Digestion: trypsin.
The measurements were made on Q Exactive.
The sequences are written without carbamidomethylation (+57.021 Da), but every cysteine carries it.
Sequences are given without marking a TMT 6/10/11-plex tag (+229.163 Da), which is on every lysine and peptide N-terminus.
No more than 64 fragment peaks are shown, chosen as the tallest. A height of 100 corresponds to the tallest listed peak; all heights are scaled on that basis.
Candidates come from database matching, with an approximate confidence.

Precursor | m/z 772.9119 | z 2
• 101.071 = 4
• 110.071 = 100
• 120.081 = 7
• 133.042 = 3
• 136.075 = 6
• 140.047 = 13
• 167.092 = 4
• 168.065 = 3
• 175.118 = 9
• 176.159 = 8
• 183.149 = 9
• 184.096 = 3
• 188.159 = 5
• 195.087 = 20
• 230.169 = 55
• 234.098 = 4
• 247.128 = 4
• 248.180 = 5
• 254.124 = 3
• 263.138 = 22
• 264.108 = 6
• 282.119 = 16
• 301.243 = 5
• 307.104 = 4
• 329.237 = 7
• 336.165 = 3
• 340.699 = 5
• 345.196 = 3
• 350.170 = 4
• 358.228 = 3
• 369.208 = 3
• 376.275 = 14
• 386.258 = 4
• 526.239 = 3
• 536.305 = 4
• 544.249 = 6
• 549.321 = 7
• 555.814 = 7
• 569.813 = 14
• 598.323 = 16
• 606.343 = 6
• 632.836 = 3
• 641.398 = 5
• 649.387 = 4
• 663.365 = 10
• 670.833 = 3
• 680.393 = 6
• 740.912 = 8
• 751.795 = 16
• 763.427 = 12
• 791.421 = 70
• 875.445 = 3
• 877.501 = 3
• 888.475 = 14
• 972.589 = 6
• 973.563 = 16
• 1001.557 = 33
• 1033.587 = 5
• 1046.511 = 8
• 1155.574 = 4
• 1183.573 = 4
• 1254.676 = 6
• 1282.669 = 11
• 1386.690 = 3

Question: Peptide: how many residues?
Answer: Peptide length = 13 residues.

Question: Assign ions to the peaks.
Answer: 263.138 y2 | 350.170 y3 | 544.249 y5 | 329.237 b1 | 386.258 b2 | 549.321 b3 | 606.343 b4 | 663.365 b5 | 791.421 b6 | 888.475 b7 | 1001.557 b8 | 569.813 b9^2 | 598.323 b10^2 | 1282.669 b11 | 526.239 y5-H2O | 632.836 b11-H2O^2 | 301.243 a1 | 763.427 a6 | 973.563 a8 | 1254.676 a11 | 167.092 int HG-CO | 195.087 int HG | 264.108 int HGS-H2O | 282.119 int HGS | 101.071 Q immonium | 110.071 H immonium | 120.081 F immonium | 136.075 Y immonium | 230.169 intact tag

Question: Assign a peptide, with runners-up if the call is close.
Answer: VGYGGQPIHGSPF (strong)